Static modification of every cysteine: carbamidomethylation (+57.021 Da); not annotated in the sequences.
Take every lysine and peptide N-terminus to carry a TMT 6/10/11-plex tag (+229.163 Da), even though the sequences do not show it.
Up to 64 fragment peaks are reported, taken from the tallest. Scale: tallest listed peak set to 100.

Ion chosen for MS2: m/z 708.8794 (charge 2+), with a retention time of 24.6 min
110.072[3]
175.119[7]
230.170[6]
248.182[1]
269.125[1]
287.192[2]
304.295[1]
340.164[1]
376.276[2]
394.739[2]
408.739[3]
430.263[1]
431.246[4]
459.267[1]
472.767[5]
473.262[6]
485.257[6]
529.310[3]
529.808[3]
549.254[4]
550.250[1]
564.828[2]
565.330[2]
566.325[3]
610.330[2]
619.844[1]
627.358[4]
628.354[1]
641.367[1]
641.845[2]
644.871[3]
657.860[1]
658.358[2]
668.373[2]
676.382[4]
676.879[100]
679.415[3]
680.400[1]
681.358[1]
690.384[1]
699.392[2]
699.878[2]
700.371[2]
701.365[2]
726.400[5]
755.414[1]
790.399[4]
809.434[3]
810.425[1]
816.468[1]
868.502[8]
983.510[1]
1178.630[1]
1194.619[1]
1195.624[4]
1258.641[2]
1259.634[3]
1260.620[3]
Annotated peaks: 175.12 -> y1; 230.17 -> whole tag; 287.19 -> b1; 485.26 -> b3-CH4SO; 549.25 -> b3; 610.33 -> y6-NH3; 627.36 -> y6; 676.88 -> p-CH4SO²⁺; 699.88 -> p-H2O²⁺; 700.37 -> p-NH3²⁺; 726.40 -> b5-CH4SO; 755.41 -> y7; 790.40 -> b5; 868.50 -> y8
Candidate: GM(ox)DLQPGNALR, probability 0.90
Mods: oxidation on M2; Calculated monoisotopic mass: 1415.7394 Da; Share of listed intensity explained: 62%; Bonds covered: 5 of 10; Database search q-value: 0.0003; Taxon: Rattus norvegicus; Measured neutral mass: 1415.744 Da

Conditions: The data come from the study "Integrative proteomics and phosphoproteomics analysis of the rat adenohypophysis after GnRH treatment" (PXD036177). Taxon: Rattus norvegicus. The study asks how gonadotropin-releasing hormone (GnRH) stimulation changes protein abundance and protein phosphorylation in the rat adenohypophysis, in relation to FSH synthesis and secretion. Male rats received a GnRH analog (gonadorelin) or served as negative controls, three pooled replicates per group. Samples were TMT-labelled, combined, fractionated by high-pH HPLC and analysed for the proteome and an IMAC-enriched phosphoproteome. Recorded for this sample: material: adenohypophysis; multiplexed conditions: negative control and GnRH (gonadorelin) treated. Proteolysis was carried out with trypsin. Mass spectrometer Q Exactive HF, fragmentation HCD.